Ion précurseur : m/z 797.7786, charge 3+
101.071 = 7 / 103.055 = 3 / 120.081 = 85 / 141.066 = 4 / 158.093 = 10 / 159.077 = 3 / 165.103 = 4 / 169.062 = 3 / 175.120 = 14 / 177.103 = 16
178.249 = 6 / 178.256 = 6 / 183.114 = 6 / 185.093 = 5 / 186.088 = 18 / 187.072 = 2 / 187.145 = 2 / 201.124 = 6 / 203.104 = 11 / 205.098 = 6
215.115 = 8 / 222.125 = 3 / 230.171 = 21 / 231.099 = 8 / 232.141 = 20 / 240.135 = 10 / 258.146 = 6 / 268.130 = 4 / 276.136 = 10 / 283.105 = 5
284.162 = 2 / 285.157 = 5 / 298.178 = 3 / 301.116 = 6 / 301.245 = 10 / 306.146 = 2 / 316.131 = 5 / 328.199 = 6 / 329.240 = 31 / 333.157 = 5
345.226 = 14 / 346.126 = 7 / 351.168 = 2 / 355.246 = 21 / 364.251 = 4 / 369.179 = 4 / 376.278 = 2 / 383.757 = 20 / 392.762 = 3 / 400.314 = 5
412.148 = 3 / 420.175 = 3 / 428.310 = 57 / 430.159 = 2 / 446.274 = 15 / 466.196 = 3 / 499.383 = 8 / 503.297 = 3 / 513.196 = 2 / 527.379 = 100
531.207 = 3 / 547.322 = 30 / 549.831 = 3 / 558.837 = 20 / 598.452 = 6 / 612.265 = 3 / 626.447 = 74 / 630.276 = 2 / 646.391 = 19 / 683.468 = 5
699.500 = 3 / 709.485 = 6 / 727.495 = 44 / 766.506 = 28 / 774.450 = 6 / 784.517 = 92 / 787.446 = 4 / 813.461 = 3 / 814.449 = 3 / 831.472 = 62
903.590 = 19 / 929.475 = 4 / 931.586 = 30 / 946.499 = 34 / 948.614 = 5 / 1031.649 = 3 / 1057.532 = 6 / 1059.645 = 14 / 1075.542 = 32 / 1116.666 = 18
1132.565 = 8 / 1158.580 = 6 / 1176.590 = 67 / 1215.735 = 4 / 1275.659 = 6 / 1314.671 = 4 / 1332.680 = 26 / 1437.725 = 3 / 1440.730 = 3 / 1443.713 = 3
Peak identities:
| m/z | ion |
|---|---|
| 175.12 | y1 +R |
| 232.14 | y2 +G |
| 345.23 | y3 +L |
| 446.27 | y4 +T |
| 547.32 | y5 +T |
| 646.39 | y6 +V |
| 774.45 | y7 +Q |
| 831.47 | y8 +G |
| 946.50 | y9 +D |
| 1075.54 | y10 +E |
| 1176.59 | y11 +T |
| 1275.66 | y12 +V |
| 1332.68 | y13 +G |
| 329.24 | b1 +(tmt)-V |
| 428.31 | b2 +V |
| 527.38 | b3 +V |
| 626.45 | b4 +V |
| 727.50 | b5 +T |
| 784.52 | b6 +G |
| 931.59 | b7 +F |
| 1059.65 | b8 +Q |
| 1116.67 | b9 +G |
| 1215.74 | b10 +V |
| 158.09 | y1-17 |
| 215.12 | y2-17 |
| 328.20 | y3-17 |
| 813.46 | y8-18 |
| 814.45 | y8-17 |
| 929.48 | y9-17 |
| 1057.53 | y10-18 |
| 1158.58 | y11-18 |
| 1314.67 | y13-18 |
| 1443.71 | y14-17 |
| 709.49 | b5-18 |
| 766.51 | b6-18 |
| 301.25 | a1 |
| 400.31 | a2 |
| 499.38 | a3 |
| 598.45 | a4 |
| 699.50 | a5 |
| 903.59 | a7 |
| 1031.65 | a8 |
| 141.07 | int(TG-18) |
| 159.08 | int(TG) |
| 177.10 | int(GF-28) |
| 183.11 | int(VT-18) |
| 185.09 | int(TT-18) |
| 186.09 | int(QG) |
| 201.12 | int(VT) |
| 203.10 | int(TT) |
| 205.10 | int(GF) |
| 231.10 | int(TE) |
| 240.14 | int(VTG-18) |
| 258.15 | int(VTG) |
| 276.14 | int(FQ) |
| 285.16 | int(QGV) |
| 301.12 | int(DGQ) |
| 306.15 | int(TGF) |
| 333.16 | int(GFQ) |
| 346.13 | int(TED) |
| 430.16 | int(EDGQ) |
| 101.07 | imm. Q |
| 120.08 | imm. F |
| 230.17 | whole tag |
Proposed peptides:
1. (tmt)-VVVVTGFQGVTEDGQVTTLGR, 99%
Modifications: a TMT 6/10/11-plex tag on the N-terminus | Chemical formula: C102[13C]4H176N27[15N]O34 | Calculated monoisotopic mass: 2390.3008 Da | Precursor mass error: +5.5 ppm | Backbone bonds with an ion: 20 of 20 | Order not shown by the fragments: none

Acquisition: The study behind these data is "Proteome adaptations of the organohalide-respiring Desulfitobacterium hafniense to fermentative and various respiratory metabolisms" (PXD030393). Sample origin: Desulfitobacterium hafniense DCB-2. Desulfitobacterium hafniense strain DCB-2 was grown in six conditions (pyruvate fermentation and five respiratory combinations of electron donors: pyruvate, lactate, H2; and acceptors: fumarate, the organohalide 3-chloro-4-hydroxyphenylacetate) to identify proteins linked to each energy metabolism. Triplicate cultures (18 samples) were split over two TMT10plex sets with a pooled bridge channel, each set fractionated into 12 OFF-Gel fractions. Experimental condition: strain: DCB-2; material: cells; extract: OFF-Gel peptide fraction; fraction: 02. Digest: trypsin. The measurements used Orbitrap Fusion Lumos as the mass spectrometer and HCD for fragmentation.